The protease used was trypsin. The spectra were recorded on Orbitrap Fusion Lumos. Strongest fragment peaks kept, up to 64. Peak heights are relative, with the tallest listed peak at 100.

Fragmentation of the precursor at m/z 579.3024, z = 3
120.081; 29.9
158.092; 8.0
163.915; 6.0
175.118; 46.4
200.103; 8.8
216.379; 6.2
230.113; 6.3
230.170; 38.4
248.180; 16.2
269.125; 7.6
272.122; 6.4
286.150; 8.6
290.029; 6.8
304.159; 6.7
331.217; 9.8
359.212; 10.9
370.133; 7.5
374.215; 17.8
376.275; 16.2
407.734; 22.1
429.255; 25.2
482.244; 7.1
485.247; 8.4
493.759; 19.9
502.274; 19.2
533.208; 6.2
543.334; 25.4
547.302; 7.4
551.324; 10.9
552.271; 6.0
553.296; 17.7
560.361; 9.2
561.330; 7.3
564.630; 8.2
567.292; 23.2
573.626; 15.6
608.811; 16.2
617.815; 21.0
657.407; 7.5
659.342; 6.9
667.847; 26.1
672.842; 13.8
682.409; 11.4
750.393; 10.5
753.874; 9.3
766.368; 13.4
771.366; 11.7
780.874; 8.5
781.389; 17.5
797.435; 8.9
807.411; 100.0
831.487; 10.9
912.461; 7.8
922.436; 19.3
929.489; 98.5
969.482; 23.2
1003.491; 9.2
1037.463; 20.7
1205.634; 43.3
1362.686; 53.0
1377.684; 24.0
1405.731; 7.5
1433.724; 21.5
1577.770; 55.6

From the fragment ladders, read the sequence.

With m/z 579.3024 and charge 3+, the precursor has a neutral mass of 1734.885 Da.

y ions read from the C-terminal end; the starting point is water plus a proton (19.018):
y1 175.118: +156.100 = R
y3 374.215: +199.097 = possibly A + Q (order not shown)
y4 502.274: +128.059 = Q
y6 750.393: +248.119 = possibly F + T (order not shown)
y7 807.411: +57.018 = G
y8 922.436: +115.025 = D
y9 1037.463: +115.027 = D
y? 1377.684: +340.221 = a gap, left open
From the end of the y ladder to the whole peptide (MH+): 358.21 = E with the terminal +229.16

b ions read from the N-terminal end; the starting point is a proton (1.007):
b1 359.212: +358.205 = E with the terminal +229.16
b3 543.334: +184.122 = possibly A + L/I (order not shown)
b? 929.489: +386.155 = a gap, left open
b? 1362.686: +433.197 = a gap, left open
b? 1433.724: +71.038 = A
Remainder from the last b ion to MH+ minus water: 284.16 = possibly Q + R (order not shown)

b 543.334 plus y 1037.463 differs from the neutral mass plus two protons by 156.10 = R
b 1433.724 plus y 175.118 differs from the neutral mass plus two protons by 128.06 = Q

The steps fix [TMT6plex]-E[184.122 Da]RDDG[248.119 Da]QAQR, where a mass stands for residues that they leave open.

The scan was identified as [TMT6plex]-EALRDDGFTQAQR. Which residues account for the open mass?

AL accounts for the 184.122 gap (calc. 184.121).
FT accounts for the 248.119 gap (calc. 248.116).
Its calculated mass is 1734.885 Da, and the precursor gives 1734.885.

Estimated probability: 99%
Fragment assignments:
175.118	y(1)
374.215	y(3)
502.274	y(4)
750.393	y(6)
807.411	y(7)
922.436	y(8)
1037.463	y(9)
1377.684	y(12)
359.212	b(1)
543.334	b(3)
407.734	b(5)²⁺
929.489	b(6)
493.759	b(7)²⁺
567.292	b(8)²⁺
617.815	b(9)²⁺
1362.686	b(10)
1433.724	b(11)
781.389	b(12)²⁺
158.092	y(1)-NH3
286.150	y(2)-NH3
485.247	y(4)-NH3
682.409	b(4)-NH3
797.435	b(5)-NH3
912.461	b(6)-NH3
969.482	b(7)-NH3
608.811	b(9)-H2O²⁺
672.842	b(10)-H2O²⁺
331.217	a(1)
1405.731	a(11)
573.626	precursor-NH3³⁺
200.103	internal-QA
230.113	internal-TQ
120.081	F immonium
230.170	whole tag